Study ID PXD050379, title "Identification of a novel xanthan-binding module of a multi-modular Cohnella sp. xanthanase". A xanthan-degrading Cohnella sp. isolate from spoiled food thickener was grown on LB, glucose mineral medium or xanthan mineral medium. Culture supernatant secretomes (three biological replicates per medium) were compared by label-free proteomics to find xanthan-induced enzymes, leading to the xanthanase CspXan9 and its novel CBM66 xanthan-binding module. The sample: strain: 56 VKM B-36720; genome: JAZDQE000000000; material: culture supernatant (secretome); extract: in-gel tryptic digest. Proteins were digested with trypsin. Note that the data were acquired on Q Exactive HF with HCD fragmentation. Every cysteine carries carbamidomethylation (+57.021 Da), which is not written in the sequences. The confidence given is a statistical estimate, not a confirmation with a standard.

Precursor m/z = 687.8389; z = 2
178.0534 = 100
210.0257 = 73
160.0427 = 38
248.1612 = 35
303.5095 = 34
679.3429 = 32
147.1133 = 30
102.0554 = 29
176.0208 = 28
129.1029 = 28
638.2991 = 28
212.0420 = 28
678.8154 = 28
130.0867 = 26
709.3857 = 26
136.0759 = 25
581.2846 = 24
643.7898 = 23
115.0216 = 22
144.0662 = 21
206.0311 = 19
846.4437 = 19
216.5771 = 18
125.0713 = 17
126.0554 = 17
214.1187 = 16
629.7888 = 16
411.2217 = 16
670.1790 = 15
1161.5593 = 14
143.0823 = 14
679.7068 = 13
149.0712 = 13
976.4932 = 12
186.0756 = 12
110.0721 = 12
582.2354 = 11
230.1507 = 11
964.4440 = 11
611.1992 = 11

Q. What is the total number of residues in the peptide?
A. Length: 12 residues.

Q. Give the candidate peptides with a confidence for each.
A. {"VNGEEHGQLYTK": "99%"}

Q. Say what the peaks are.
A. 102.0554 -> Imm-E | 110.0721 -> Imm-H | 129.1029 -> y1-H2O | 130.0867 -> y1-NH3 | 136.0759 -> Imm-Y | 147.1133 -> y1 | 214.1187 -> b2 | 230.1507 -> y2-H2O | 248.1612 -> y2 | 411.2217 -> y3 | 581.2846 -> y10(2+) | 629.7888 -> y11-NH3(2+) | 638.2991 -> y11(2+) | 709.3857 -> y6 | 846.4437 -> y7 | 964.4440 -> b9 | 1161.5593 -> y10